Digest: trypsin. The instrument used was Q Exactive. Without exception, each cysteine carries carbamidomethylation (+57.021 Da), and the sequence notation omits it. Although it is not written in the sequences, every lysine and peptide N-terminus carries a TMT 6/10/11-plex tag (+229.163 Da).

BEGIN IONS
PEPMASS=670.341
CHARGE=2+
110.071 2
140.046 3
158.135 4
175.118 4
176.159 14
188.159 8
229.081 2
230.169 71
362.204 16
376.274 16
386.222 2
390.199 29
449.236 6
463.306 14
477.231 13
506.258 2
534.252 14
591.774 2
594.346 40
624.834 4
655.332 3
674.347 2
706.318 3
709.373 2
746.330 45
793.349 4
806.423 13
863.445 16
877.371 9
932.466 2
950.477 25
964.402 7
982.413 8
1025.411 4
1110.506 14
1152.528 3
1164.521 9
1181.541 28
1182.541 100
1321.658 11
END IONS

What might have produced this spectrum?
CSGPDMSK
Confidence in the match: 0.99

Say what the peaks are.
whole tag (230.169); a1 (362.204); y1 (376.274); b1 (390.199); a2 (449.236); y2 (463.306); b2 (477.231); a3 (506.258); b3 (534.252); y3 (594.346); y4 (709.373); b5 (746.330); y5 (806.423); y6 (863.445); b6 (877.371); y7-H2O (932.466); y7 (950.477); b7 (964.402)

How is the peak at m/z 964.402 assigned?
What appears at m/z 964.402 is b7, namely the first 7 residues (CSGPDMS), charge 1+.